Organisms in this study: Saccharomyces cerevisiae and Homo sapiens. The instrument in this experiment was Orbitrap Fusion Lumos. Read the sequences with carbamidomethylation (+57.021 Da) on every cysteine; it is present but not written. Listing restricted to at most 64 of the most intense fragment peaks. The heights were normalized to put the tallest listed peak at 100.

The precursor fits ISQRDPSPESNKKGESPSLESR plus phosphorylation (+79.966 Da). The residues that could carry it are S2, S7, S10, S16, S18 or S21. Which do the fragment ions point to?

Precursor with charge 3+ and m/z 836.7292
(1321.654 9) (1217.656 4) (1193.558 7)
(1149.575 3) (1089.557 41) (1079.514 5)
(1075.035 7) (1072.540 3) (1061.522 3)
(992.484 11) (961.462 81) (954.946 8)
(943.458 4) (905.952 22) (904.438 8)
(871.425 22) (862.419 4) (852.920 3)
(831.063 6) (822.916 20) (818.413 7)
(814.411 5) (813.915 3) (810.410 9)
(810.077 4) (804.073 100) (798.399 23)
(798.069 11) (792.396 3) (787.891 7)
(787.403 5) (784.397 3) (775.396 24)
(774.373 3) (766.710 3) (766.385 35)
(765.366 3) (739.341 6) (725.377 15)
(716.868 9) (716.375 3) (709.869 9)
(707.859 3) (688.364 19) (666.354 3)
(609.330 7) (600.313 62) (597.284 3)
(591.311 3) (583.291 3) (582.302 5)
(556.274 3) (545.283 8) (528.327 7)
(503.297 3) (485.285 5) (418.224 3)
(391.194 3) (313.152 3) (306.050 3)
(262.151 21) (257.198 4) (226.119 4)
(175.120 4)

Result: site S7, ISQRDPS(+79.97)PESNKKGESPSLESR. Compatible with y13++ at 709.869 and y15++ at 822.916: S7. Not compatible: S10. Agreement with b4 at 485.285 and y17++ at 954.946 is found for S7 but not for S2. On the basis of y7 at 775.396, y9 at 961.462 and y10 at 1089.557, the site that fits is S7, not S16.

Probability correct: 0.98
Fragment matches: 175.120 -> y1; 262.151 -> y2; 391.194 -> y3; 591.311 -> y5; 688.364 -> y6; 775.396 -> y7; 904.438 -> y8; 961.462 -> y9; 1089.557 -> y10; 545.283 -> y10++; 1217.656 -> y11; 609.330 -> y11++; 666.354 -> y12++; 709.869 -> y13++; 822.916 -> y15++; 954.946 -> y17++; 485.285 -> b4; 600.313 -> b5; 774.373 -> b13++; 943.458 -> y9-H2O; 1072.540 -> y10-NH3; 813.915 -> y15-H2O++; 905.952 -> y17-H3PO4++; 582.302 -> b5-H2O; 583.291 -> b5-NH3; 766.385 -> b7-H3PO4; 992.484 -> b9-H3PO4; 1079.514 -> b10-H3PO4; 1193.558 -> b11-H3PO4; 597.284 -> b11-H3PO4++; 1321.654 -> b12-H3PO4; 725.377 -> b13-H3PO4++; 765.366 -> b13-H2O++; 818.413 -> b15-H3PO4++; 1075.035 -> b20-H3PO4++; 804.073 -> parent-H3PO4+++; 831.063 -> parent-NH3+++; 257.198 -> int KK; 556.274 -> int PESNK; 814.411 -> y15-H2O++ M+1